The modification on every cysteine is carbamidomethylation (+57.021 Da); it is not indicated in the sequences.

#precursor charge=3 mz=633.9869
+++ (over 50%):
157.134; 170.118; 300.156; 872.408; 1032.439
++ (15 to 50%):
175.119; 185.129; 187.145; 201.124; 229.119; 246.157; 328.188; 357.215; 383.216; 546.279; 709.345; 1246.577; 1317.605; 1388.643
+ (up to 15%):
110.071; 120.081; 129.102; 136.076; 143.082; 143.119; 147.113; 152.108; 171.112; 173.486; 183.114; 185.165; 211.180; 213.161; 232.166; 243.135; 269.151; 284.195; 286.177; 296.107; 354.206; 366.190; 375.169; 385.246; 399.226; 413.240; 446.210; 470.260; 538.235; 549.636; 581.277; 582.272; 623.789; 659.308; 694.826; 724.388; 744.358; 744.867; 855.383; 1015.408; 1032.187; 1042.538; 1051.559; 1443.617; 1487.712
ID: ALDLVAAK[hydroxyisobutyryl]CYYYHAR [0.90]
Calculated monoisotopic mass: 1898.9349 Da
Precursor error: +2.1 ppm
Species: Mus musculus
Fragment annotation: 110.071 imm(H), 136.076 imm(Y), 143.082 int. AA, 143.119 int. VA-CO, 157.134 a2, 171.112 int. VA, 175.119 y1, 185.129 b2, 185.165 int. LV-CO, 201.124 int. LD-CO, 213.161 int. LV, 229.119 int. LD, 246.157 y2, 284.195 int. LVA, 286.177 int. AK[hydroxyisobutyryl], 300.156 b3, 328.188 int. DLV, 357.215 int. AAK[hydroxyisobutyryl], 366.190 y3-NH3, 375.169 int. K[hydroxyisobutyryl]C, 383.216 y3, 385.246 a4, 399.226 int. DLVA, 413.240 b4, 446.210 int. AK[hydroxyisobutyryl]C, 538.235 int. K[hydroxyisobutyryl]CY, 546.279 y4, 623.789 y8²⁺, 659.308 y9²⁺, 694.826 y10²⁺, 709.345 y5, 744.358 y11²⁺, 855.383 y6-NH3, 872.408 y6, 1015.408 y7-NH3, 1032.439 y7, 1246.577 y8, 1317.605 y9, 1388.643 y10, 1487.712 y11

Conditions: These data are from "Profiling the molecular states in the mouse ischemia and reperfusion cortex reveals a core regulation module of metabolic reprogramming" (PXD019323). The material is from Mus musculus. The study examines how lactate accumulating during the ischemia stage of ischemic stroke affects brain injury through protein lysine lactylation. Label-free proteome and lactylproteome profiling compared mouse ischemic cortex from sham mice, mice after 6 h ischemia, and mice after 1.5 h ischemia plus 24 h reperfusion, with three replicates per group. The digesting enzyme was trypsin. MS/MS on Q Exactive Plus, fragmentation by HCD.